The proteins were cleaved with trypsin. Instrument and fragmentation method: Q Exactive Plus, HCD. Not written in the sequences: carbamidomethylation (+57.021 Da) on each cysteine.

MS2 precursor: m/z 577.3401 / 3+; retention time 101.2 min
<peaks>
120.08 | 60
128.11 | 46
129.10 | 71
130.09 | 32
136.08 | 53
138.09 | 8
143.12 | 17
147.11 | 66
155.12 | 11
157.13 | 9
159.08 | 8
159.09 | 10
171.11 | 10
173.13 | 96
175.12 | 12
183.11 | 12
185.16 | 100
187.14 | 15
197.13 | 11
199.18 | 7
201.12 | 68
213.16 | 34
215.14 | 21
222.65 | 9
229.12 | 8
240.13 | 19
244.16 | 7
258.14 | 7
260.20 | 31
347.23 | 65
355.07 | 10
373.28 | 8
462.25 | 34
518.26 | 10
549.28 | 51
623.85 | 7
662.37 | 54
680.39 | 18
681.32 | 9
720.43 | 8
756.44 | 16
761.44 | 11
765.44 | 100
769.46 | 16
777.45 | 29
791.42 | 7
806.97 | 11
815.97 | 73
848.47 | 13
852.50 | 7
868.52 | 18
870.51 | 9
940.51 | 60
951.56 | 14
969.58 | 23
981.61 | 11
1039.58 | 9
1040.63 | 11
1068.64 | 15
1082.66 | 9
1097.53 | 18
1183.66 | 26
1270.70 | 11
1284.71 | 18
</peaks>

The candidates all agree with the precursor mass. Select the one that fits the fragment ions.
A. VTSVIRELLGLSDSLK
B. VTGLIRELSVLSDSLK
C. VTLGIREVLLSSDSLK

B, peptide VTGLIRELSVLSDSLK. b and y ions matched to peaks: 10 for A, 17 for B and 13 for C.

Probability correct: 0.99
Fragment assignments: y1-H2O at 129.10 | y1-NH3 at 130.09 | internal-GL-CO at 143.12 | y1 at 147.11 | internal-TG at 159.08 | internal-GL at 171.11 | a2 at 173.13 | b2-H2O at 183.11 | internal-VL-CO at 185.16 | b2 at 201.12 | internal-VL at 213.16 | b3-H2O at 240.13 | b3 at 258.14 | y2 at 260.20 | y3 at 347.23 | y4 at 462.25 | y5 at 549.28 | y11 2+ at 623.85 | y6 at 662.37 | y12 2+ at 680.39 | y14-H2O 2+ at 756.44 | y7 at 761.44 | y14 2+ at 765.44 | b7 at 769.46 | y15-H2O 2+ at 806.97 | y15 2+ at 815.97 | y8 at 848.47 | b9-H2O at 951.56 | b9 at 969.58 | b10 at 1068.64